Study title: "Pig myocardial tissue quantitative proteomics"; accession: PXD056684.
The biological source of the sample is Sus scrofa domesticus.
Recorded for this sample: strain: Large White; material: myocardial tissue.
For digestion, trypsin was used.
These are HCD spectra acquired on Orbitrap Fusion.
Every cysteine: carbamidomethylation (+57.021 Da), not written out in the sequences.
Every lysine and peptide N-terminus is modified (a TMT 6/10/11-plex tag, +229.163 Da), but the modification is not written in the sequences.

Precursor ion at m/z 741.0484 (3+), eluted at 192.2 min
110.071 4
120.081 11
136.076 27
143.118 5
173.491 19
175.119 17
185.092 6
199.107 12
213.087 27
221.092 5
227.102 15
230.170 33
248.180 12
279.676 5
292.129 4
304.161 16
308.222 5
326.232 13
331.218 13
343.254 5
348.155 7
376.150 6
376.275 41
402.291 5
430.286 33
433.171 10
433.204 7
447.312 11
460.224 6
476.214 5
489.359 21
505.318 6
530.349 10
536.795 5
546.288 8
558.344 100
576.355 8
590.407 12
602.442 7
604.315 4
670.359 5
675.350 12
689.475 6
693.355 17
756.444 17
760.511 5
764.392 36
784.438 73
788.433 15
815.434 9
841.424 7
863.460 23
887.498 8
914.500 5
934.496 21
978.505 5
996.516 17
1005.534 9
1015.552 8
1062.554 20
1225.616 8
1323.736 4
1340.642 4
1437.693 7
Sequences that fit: {"TVQPEPDYGAAVAFLEER": "99%"}
Chemical formula: C97[13C]4H154N23[15N]O32; Error: -1.4 ppm; Bond coverage: 16 of 17; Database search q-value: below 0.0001
Identified fragments:
| m/z | ion |
|---|---|
| 175.119 | y1 |
| 304.161 | y2 |
| 433.204 | y3 |
| 546.288 | y4 |
| 693.355 | y5 |
| 764.392 | y6 |
| 863.460 | y7 |
| 934.496 | y8 |
| 1005.534 | y9 |
| 1062.554 | y10 |
| 1225.616 | y11 |
| 1340.642 | y12 |
| 1437.693 | y13 |
| 331.218 | b1 |
| 430.286 | b2 |
| 558.344 | b3 |
| 784.438 | b5 |
| 996.516 | b7 |
| 675.350 | y5-H2O |
| 978.505 | b7-H2O |
| 402.291 | a2 |
| 530.349 | a3 |
| 756.444 | a5 |
| 185.092 | int(PD-CO) |
| 199.107 | int(PE-CO) |
| 213.087 | int(PD) |
| 221.092 | int(YG) |
| 227.102 | int(PE) |
| 292.129 | int(YGA) |
| 376.150 | int(PDY) |
| 433.171 | int(PDYG) |
| 120.081 | Imm-F |
| 136.076 | Imm-Y |
| 230.170 | intact tag |